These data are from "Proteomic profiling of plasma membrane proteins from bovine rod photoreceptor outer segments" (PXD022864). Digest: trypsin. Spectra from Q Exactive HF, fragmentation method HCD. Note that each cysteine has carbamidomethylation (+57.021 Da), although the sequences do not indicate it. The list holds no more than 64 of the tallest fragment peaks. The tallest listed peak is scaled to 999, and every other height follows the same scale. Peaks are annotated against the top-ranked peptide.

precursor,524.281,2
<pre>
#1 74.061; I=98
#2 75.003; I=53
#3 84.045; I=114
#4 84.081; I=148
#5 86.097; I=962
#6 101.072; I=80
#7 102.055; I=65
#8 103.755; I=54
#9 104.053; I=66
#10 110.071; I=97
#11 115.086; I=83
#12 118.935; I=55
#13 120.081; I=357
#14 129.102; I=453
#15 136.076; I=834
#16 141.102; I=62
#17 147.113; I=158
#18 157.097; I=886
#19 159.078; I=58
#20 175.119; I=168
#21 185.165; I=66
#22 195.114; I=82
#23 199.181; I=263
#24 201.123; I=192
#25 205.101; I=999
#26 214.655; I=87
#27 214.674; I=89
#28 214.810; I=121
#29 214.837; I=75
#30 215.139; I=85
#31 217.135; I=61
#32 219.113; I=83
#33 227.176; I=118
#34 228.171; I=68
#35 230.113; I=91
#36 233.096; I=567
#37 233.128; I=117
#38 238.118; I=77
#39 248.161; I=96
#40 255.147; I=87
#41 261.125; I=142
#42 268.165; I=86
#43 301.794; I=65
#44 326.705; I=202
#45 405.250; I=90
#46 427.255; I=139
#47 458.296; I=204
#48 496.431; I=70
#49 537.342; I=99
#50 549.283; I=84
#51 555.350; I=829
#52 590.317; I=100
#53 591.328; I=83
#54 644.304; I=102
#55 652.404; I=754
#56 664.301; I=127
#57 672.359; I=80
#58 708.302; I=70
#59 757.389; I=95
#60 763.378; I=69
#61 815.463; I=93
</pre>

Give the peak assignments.
147.113: y1, 248.161: y2, 458.296: y4, 555.350: y5, 652.404: y6, 326.705: y6²⁺, 815.463: y7, 233.096: b2, 129.102: y1-H2O, 537.342: y5-H2O, 74.061: a1, 205.101: a2, 195.114: PP internal, 215.139: IT internal, 233.128: YP-CO internal, 261.125: YP internal, 405.250: PPPI internal, 84.081: immonium K-NH3, 86.097: immonium L/I, 104.053: immonium M, 136.076: immonium Y

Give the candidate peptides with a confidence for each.
TMYPPPITK, 0.99